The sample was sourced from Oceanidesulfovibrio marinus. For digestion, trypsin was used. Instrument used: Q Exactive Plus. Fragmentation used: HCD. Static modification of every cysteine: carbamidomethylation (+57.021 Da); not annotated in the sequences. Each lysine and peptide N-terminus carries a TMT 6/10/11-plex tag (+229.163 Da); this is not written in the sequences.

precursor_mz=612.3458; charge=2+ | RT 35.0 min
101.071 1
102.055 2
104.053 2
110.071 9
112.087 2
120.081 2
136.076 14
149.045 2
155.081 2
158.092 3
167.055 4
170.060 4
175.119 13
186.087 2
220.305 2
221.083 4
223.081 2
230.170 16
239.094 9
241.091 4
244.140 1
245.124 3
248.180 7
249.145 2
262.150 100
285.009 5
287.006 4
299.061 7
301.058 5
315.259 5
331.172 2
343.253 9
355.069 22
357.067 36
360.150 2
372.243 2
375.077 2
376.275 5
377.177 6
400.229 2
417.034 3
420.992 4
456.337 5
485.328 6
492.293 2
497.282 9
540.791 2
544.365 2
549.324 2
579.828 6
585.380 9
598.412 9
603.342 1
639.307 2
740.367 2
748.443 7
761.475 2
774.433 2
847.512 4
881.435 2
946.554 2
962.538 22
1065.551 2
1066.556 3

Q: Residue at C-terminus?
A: Arginine [R].

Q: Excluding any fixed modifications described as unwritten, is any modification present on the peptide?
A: Yes. The peptide carries the following: deamidation on N6.

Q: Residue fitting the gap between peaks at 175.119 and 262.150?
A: The difference is 87.031, which corresponds to serine (S), residue mass 87.032.

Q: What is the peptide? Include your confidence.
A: ILEYVN[+0.9840]SR
ID confidence: very high, 99%

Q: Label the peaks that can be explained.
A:
* 102.06 = imm E
* 112.09 = imm R-NH3
* 136.08 = imm Y
* 158.09 = y1-NH3
* 175.12 = y1
* 230.17 = cleaved tag
* 244.14 = y2-H2O
* 245.12 = y2-NH3
* 262.15 = y2
* 315.26 = a1
* 343.25 = b1
* 360.15 = y3-NH3
* 377.18 = y3
* 456.34 = b2
* 585.38 = b3
* 603.34 = prec-H2O^2+
* 639.31 = y5
* 748.44 = b4
* 847.51 = b5
* 881.44 = y7
* 962.54 = b6

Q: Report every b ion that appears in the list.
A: b1, b2, b3, b4, b5 and b6.

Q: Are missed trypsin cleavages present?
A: Missed cleavages: none.

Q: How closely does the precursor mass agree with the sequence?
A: The m/z should be 612.3453 in theory, so the error is +0.8 ppm.